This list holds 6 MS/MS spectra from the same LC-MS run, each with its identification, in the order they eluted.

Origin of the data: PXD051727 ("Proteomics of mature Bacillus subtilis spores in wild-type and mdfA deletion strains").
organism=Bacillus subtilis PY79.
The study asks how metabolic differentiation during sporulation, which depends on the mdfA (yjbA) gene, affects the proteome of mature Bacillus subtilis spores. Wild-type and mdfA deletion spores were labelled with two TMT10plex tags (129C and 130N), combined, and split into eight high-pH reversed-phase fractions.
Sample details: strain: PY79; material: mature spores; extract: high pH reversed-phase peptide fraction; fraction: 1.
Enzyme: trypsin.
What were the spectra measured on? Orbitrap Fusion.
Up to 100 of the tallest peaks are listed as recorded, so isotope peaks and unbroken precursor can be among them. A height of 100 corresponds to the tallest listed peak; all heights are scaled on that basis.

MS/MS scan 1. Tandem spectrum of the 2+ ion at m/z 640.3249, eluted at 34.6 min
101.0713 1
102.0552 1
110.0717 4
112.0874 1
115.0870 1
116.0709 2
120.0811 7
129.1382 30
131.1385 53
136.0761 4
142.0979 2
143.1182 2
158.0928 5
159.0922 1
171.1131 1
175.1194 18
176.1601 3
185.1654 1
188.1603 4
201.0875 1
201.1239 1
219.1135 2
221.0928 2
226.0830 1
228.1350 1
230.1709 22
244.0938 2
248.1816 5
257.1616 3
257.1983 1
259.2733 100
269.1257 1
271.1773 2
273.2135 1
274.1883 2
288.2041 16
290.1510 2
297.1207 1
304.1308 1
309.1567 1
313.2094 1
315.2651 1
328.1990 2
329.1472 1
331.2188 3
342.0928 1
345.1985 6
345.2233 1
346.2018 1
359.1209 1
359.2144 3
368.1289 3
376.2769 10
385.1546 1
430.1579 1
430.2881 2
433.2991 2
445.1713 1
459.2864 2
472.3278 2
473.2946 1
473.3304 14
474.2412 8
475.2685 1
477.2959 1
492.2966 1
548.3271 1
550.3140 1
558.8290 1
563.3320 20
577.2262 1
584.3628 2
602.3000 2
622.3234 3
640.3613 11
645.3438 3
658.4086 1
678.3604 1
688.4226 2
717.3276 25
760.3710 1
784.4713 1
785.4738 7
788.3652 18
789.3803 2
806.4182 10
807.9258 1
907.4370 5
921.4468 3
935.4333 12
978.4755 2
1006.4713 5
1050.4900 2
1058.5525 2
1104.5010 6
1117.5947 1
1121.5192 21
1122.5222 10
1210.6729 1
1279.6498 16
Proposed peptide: [TMT6plex]-EDQDAFAVR
ID confidence: 0.99
Calculated mass: 1278.6407 Da
Backbone bonds with an ion: 8 of 8
Observed mass: 1278.635 Da
Residues whose order the peaks leave open: none
Assigned peaks: 131.1385 [reporter ion], 129.1382 [reporter ion], 717.3276 [b4], 230.1709 [tag ion], 563.3320 [y5], 175.1194 [y1], 788.3652 [b5], 1279.6498 [parent], 935.4333 [b6], 806.4182 [y7], 474.2412 [b2], 120.0811 [immonium F], 1006.4713 [b7], 907.4370 [a6], 158.0928 [y1-17], 921.4468 [y8], 331.2188 [a1], 257.1616 [y2-17], 359.2144 [b1], 328.1990 [y3-17], 290.1510 [int. AFA], 602.3000 [b3], 274.1883 [y2], 978.4755 [a7], 101.0713 [immonium Q], 760.3710 [a5], 359.1209 [int. DQD], 492.2966 [y4], 112.0874 [immonium R-17], 678.3604 [y6], 345.2233 [y3], 475.2685 [y4-17], 102.0552 [immonium E], 430.1579 [int. DQDA]

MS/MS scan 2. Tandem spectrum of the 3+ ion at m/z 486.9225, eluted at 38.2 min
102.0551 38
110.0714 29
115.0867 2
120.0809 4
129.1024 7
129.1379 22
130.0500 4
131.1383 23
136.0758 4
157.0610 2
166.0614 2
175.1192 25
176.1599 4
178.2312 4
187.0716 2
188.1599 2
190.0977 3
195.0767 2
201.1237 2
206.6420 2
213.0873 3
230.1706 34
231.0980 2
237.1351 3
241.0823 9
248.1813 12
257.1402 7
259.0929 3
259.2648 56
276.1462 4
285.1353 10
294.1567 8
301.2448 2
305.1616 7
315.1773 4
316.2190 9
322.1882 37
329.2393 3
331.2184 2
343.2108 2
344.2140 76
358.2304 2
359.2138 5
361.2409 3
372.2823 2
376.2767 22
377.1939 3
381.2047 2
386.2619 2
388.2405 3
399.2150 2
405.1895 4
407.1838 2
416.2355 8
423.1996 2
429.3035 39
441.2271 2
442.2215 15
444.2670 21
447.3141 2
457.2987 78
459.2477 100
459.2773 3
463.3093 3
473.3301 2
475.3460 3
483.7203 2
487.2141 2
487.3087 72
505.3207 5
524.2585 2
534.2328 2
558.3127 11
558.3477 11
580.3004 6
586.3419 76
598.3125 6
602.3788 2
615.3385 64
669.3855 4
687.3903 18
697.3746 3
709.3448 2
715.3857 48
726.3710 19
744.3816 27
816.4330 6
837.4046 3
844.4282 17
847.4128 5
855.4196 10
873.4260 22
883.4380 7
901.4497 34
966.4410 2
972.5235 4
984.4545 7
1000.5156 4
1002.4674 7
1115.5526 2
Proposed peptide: [TMT6plex]-NIEEEGVHFR
ID confidence: 0.99
Calculated mass: 1457.7466 Da
Backbone bonds with an ion: 9 of 9
Observed mass: 1457.746 Da
Residues whose order the peaks leave open: none
Assigned peaks: 459.2477 [y3], 457.2987 [b2], 586.3419 [b3], 344.2140 [b1], 615.3385 [y5], 715.3857 [b4], 429.3035 [a2], 102.0551 [immonium E], 322.1882 [y2], 901.4497 [b6], 230.1706 [tag ion], 110.0714 [immonium H], 744.3816 [y6], 175.1192 [y1], 131.1383 [reporter ion], 873.4260 [y7], 129.1379 [reporter ion], 726.3710 [y6-18], 687.3903 [a4], 844.4282 [b5], 442.2215 [y3-17], 558.3477 [a3], 558.3127 [y4], 285.1353 [int. HF], 855.4196 [y7-18], 316.2190 [a1], 241.0823 [int. EE-18], 294.1567 [int. GVH], 883.4380 [b6-18], 984.4545 [y8-18], 1002.4674 [y8], 305.1616 [y2-17], 257.1402 [int. HF-28], 598.3125 [y5-17], 816.4330 [a5], 972.5235 [a7], 120.0809 [immonium F], 1000.5156 [b7], 259.0929 [int. EE], 237.1351 [int. VH], 697.3746 [b4-18], 231.0980 [int. EE-28], 1115.5526 [y9], 441.2271 [int. GVHF], 423.1996 [int. EGVH], 187.0716 [int. EG]

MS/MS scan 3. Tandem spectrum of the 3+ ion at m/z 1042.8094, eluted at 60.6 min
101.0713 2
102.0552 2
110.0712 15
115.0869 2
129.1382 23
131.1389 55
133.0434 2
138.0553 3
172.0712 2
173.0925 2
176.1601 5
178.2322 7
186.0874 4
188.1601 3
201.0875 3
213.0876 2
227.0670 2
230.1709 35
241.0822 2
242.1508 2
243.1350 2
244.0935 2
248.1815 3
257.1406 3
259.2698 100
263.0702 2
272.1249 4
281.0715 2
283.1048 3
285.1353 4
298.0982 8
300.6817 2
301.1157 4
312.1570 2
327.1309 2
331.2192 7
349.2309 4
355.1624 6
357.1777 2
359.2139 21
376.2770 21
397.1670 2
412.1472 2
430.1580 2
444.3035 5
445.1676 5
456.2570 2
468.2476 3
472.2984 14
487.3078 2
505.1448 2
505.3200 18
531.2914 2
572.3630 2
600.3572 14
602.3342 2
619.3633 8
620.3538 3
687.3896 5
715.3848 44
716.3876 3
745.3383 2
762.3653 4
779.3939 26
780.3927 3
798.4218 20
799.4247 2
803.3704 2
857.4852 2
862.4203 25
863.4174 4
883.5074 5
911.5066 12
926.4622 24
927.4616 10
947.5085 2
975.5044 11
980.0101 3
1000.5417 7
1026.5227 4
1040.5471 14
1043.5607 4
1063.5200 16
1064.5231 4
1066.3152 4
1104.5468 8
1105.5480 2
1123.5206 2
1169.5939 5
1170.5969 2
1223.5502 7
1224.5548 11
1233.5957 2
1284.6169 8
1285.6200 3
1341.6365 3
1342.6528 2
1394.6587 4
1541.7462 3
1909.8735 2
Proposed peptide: [TMT6plex]-EIQDM[Oxidation]IEEDGQAEAVC[Carbamidomethyl]HFC[Carbamidomethyl]NEK[TMT6plex]
ID confidence: 0.99
Calculated mass: 3125.4146 Da
Backbone bonds with an ion: 15 of 21
Observed mass: 3125.406 Da
Residues whose order the peaks leave open: D9-V15
Assigned peaks: 131.1389 [reporter ion], 715.3848 [b4], 230.1709 [tag ion], 779.3939 [y4], 862.4203 [b5], 926.4622 [y5], 129.1382 [reporter ion], 376.2770 [y1], 359.2139 [b1], 798.4218 [b5-64], 505.3200 [y2], 1063.5200 [y6], 110.0712 [immonium H], 472.2984 [b2], 1040.5471 [b7-64], 600.3572 [b3], 911.5066 [b6-64], 975.5044 [b6], 927.4616 [y5 iso1], 1104.5468 [b7], 298.0982 [int. C[Carbamidomethyl]H], 1284.6169 [b9-64], 619.3633 [y3], 331.2192 [a1], 1223.5502 [y7], 445.1676 [int. C[Carbamidomethyl]HF], 444.3035 [a2], 1169.5939 [b8-64], 687.3896 [a4], 285.1353 [int. HF], 272.1249 [int. AEA], 186.0874 [int. GQ], 863.4174 [b5 iso1], 1064.5231 [y6 iso1], 301.1157 [int. DGQ], 762.3653 [y4-17], 716.3876 [b4 iso1], 780.3927 [y4 iso1], 201.0875 [int. AE], 257.1406 [int. HF-28], 1285.6200 [b9-64 iso1], 1341.6365 [b10-64], 572.3630 [a3], 430.1580 [int. EDGQ], 357.1777 [int. IQD], 1170.5969 [b8-64 iso1], 102.0552 [immonium E], 173.0925 [int. AE-28], 397.1670 [int. VC[Carbamidomethyl]H], 101.0713 [immonium Q], 243.1350 [int. IE], 263.0702 [int. DM[Oxidation]], 947.5085 [a6], 133.0434 [immonium C(cam)], 242.1508 [int. IQ], 1105.5480 [b7 iso1], 602.3342 [y3-17], 1233.5957 [b8], 799.4247 [b5-64 iso1], 487.3078 [y2-18], 244.0935 [int. QD]

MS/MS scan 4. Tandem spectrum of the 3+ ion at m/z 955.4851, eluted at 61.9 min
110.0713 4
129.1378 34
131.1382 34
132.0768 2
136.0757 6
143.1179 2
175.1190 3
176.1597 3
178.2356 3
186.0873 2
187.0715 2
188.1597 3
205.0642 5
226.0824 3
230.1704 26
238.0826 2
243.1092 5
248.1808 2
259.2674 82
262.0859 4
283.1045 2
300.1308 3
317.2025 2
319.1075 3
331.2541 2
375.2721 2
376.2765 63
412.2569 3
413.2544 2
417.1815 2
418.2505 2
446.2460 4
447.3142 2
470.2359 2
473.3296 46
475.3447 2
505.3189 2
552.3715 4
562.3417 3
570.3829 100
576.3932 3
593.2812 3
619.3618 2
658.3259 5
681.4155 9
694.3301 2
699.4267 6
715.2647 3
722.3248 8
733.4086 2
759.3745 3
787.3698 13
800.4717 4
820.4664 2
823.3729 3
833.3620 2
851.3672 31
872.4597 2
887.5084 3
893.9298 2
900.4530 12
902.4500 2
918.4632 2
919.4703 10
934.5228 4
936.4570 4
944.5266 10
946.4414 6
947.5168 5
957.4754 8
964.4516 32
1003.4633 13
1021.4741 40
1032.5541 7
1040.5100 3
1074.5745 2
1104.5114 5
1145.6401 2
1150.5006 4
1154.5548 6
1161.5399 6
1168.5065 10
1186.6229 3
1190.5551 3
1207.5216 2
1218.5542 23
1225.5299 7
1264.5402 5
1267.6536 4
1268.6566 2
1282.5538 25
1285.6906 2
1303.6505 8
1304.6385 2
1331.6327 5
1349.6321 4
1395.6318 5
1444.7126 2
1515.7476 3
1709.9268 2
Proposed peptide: [TMT6plex]-SEM[Oxidation]EELGM[Oxidation]GGILAVNQGSTEPPK[TMT6plex]
ID confidence: 0.99
Calculated mass: 2863.4349 Da
Backbone bonds with an ion: 20 of 22
Observed mass: 2863.433 Da
Residues whose order the peaks leave open: L12-A13, N15-Q16
Assigned peaks: 570.3829 [y3], 376.2765 [y1], 473.3296 [y2], 1021.4741 [b7], 129.1378 [reporter ion], 131.1382 [reporter ion], 964.4516 [b6], 851.3672 [b5], 230.1704 [tag ion], 1282.5538 [b10], 1218.5542 [b10-64], 787.3698 [b5-64], 1003.4633 [b7-18], 900.4530 [b6-64], 944.5266 [y7], 1168.5065 [b8], 681.4155 [y4-18], 957.4754 [b7-64], 722.3248 [b4], 1225.5299 [b9], 946.4414 [b6-18], 699.4267 [y4], 1161.5399 [b9-64], 205.0642 [int. GM[Oxidation]], 1395.6318 [b11], 243.1092 [int. NQ], 1331.6327 [b11-64], 1264.5402 [b10-18], 1104.5114 [b8-64], 658.3259 [b4-64], 1150.5006 [b8-18], 446.2460 [b2], 800.4717 [y5], 552.3715 [y3-18], 262.0859 [int. GM[Oxidation]G], 936.4570 [a6], 593.2812 [b3], 300.1308 [int. NQG], 1186.6229 [y9], 823.3729 [a5], 887.5084 [y6], 319.1075 [int. GM[Oxidation]GG], 1207.5216 [b9-18], 418.2505 [a2], 694.3301 [a4], 1285.6906 [y10], 317.2025 [b1], 820.4664 [y14(2+)], 1444.7126 [b12-64], 833.3620 [b5-18], 186.0873 [int. QG]

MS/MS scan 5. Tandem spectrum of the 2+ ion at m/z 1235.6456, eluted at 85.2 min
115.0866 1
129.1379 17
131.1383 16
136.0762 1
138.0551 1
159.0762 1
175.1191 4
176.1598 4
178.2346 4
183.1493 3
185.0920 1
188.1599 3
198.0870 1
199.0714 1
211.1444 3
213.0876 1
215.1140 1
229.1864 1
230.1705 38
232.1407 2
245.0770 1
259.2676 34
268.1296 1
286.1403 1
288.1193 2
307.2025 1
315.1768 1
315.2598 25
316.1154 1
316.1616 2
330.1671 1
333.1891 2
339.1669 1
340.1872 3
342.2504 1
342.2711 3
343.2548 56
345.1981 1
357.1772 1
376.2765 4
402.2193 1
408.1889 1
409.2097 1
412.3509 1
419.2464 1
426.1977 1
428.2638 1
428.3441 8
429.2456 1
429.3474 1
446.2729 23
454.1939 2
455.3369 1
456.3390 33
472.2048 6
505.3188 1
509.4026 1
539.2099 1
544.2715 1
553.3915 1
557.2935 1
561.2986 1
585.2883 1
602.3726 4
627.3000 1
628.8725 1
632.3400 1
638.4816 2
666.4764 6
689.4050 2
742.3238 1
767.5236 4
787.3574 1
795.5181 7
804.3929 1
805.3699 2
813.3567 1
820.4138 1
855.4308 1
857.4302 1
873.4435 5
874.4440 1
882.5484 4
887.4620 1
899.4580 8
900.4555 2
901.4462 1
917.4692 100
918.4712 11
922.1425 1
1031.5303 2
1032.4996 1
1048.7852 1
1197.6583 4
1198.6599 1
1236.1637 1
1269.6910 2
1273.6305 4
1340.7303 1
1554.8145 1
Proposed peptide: [TMT6plex]-LLPLESAEDAAVDPSTADLTGR
ID confidence: 0.99
Calculated mass: 2469.2802 Da
Backbone bonds with an ion: 16 of 21
Observed mass: 2469.277 Da
Residues whose order the peaks leave open: A7-D9, A10-V12, S15-T16
Assigned peaks: 917.4692 [y9], 343.2548 [b1], 230.1705 [tag ion], 456.3390 [b2], 315.2598 [a1], 446.2729 [y4], 129.1379 [reporter ion], 131.1383 [reporter ion], 918.4712 [y9 iso1], 899.4580 [y9-18], 428.3441 [a2], 795.5181 [b5], 472.2048 [int. PSTAD], 666.4764 [b4], 882.5484 [b6], 767.5236 [a5], 1197.6583 [b9], 175.1191 [y1], 1273.6305 [y13], 211.1444 [int. LP], 183.1493 [int. LP-28], 340.1872 [int. PLE], 900.4555 [y9-18 iso1], 638.4816 [a4], 288.1193 [int. ESA], 333.1891 [y3], 232.1407 [y2], 316.1616 [y3-17], 553.3915 [b3], 1032.4996 [y10], 585.2883 [int. PSTADL], 185.0920 [int. PS], 315.1768 [y3-18], 627.3000 [int. PLESAE], 561.2986 [y5], 544.2715 [y5-17], 159.0762 [int. SA], 632.3400 [y6], 286.1403 [int. AVD], 429.3474 [a2 iso1], 429.2456 [y4-17], 820.4138 [y8], 357.1772 [int. DAAV], 428.2638 [y4-18], 245.0770 [int. ED], 215.1140 [y2-17], 316.1154 [int. AED], 1198.6599 [b9 iso1], 330.1671 [int. LES], 213.0876 [int. DP]

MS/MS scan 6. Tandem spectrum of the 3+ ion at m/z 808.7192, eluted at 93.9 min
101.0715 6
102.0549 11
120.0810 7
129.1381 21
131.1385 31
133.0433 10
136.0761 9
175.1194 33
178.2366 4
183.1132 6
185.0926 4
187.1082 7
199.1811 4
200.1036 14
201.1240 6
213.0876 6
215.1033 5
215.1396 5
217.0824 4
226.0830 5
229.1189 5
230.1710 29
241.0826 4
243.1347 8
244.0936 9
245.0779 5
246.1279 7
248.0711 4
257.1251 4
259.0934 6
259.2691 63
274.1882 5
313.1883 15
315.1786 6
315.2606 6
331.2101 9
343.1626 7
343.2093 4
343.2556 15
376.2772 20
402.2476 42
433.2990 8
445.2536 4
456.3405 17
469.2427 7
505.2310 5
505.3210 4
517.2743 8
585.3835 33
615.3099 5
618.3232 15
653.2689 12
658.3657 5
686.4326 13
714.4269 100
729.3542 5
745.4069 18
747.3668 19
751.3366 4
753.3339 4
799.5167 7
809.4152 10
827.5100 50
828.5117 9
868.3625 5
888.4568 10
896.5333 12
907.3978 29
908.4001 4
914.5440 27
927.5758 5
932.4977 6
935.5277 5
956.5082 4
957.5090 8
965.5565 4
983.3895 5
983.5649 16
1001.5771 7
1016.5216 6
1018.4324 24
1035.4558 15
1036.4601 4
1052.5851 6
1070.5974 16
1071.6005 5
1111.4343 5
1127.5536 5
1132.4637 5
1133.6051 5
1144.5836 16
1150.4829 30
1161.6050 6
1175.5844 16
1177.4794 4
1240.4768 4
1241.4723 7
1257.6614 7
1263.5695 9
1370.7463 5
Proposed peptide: [TMT6plex]-ILEELSSC[Carbamidomethyl]LDQC[Carbamidomethyl]ETDAGVR
ID confidence: 0.90
Calculated mass: 2423.1511 Da
Backbone bonds with an ion: 18 of 18
Observed mass: 2423.136 Da
Residues whose order the peaks leave open: none
Assigned peaks: 714.4269 [b4], 827.5100 [b5], 402.2476 [y4], 585.3835 [b3], 175.1194 [y1], 131.1385 [reporter ion], 1150.4829 [y10], 907.3978 [y8], 230.1710 [tag ion], 914.5440 [b6], 1018.4324 [y9-17], 129.1381 [reporter ion], 747.3668 [y7], 456.3405 [b2], 983.5649 [b7-18], 1035.4558 [y9], 343.2556 [b1], 618.3232 [y6], 686.4326 [a4], 896.5333 [b6-18], 102.0549 [immonium E], 133.0433 [immonium C(cam)], 244.0936 [int. DQ], 828.5117 [b5 iso1], 1263.5695 [y11], 331.2101 [y3], 517.2743 [y5], 243.1347 [int. LE], 343.1626 [int. DAGV], 1001.5771 [b7], 799.5167 [a5], 183.1132 [int. LS-18], 259.0934 [int. EE], 1161.6050 [b8], 101.0715 [immonium Q], 315.2606 [a1], 201.1240 [int. LS], 274.1882 [y2], 729.3542 [y7-18], 229.1189 [int. LD], 1133.6051 [a8], 1132.4637 [y10-18], 215.1396 [int. LE-28], 217.0824 [int. TD], 248.0711 [int. SC[Carbamidomethyl]], 241.0826 [int. EE-18], 908.4001 [y8 iso1], 1036.4601 [y9 iso1]